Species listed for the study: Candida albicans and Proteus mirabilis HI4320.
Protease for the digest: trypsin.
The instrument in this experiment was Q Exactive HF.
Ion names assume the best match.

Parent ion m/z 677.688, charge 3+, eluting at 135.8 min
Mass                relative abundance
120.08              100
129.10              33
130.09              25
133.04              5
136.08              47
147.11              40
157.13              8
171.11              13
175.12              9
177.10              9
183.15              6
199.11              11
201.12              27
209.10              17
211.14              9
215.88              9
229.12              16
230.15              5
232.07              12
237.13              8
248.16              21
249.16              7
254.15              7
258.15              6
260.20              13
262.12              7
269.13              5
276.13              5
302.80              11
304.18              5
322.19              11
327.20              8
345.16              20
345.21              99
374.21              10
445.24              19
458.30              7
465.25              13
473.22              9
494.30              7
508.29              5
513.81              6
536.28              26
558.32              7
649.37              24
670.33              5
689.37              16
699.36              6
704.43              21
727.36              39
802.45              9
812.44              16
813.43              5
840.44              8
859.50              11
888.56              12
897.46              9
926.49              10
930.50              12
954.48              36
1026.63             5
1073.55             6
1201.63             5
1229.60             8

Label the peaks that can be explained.
y1 +K 147.11; y2 +T 248.16; y3 +P 345.21; y4 +I 458.30; y6 +C[Carbamidomethyl]A 689.37; y7 +L 802.45; y9 +GA 930.50; b6 670.33; b7 +G 727.36; b8 +L 840.44; b9 +G 897.46; b10 +G 954.48; y1-H2O 129.10; y1-NH3 130.09; y2-H2O 230.15; y3-H2O 327.20; b2-NH3 237.13; b4-NH3 465.25; a7 699.36; a8 812.44; a10 926.49; int. GL 171.11; int. IP-CO 183.15; int. PT 199.11; int. IP 211.14; int. C[Carbamidomethyl]A 232.07; int. GGF 262.12; int. FGA 276.13; int. ALC[Carbamidomethyl] 345.16; immonium F 120.08; immonium C(cam) 133.04

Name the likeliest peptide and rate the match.
1. RPEVMGGLGGFGALC[Carbamidomethyl]AIPTK 0.99
Probable co-eluting peptide: DLVHAIPLYAIK, 2+, precursor 676.90. Ions: b2 229.12; y2 260.20; y4 494.30; b5 536.28; b6 649.37; y6 704.43; b8 859.50; y8 888.56